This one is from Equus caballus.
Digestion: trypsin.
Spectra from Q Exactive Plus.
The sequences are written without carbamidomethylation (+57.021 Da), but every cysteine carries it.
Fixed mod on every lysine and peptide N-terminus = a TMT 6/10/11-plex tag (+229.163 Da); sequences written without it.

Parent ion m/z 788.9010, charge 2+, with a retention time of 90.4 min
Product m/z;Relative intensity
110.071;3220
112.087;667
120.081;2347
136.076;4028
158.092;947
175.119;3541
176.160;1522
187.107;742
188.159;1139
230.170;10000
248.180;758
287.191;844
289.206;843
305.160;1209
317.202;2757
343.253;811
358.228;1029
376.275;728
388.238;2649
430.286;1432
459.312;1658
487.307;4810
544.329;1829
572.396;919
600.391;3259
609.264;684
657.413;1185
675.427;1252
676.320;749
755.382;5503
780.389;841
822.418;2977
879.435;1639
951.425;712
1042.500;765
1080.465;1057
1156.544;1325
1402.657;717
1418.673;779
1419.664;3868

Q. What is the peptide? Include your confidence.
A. SLNYDGYNVFR 99%

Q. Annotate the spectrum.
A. {"y1": 175.119, "y6": 755.382, "b1": 317.202, "b2": 430.286, "b3": 544.329, "b5": 822.418, "b6": 879.435, "b7": 1042.500, "b8": 1156.544, "y1-NH3": 158.092, "y2-NH3": 305.160, "a1": 289.206, "precursor-NH3 2+": 780.389, "Imm-R-NH3": 112.087, "Imm-F": 120.081, "Imm-Y": 136.076, "whole tag": 230.170}

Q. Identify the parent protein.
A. Major allergen Equ c 1 (Q95182), residues 100 to 110.

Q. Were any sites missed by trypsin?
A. It has none.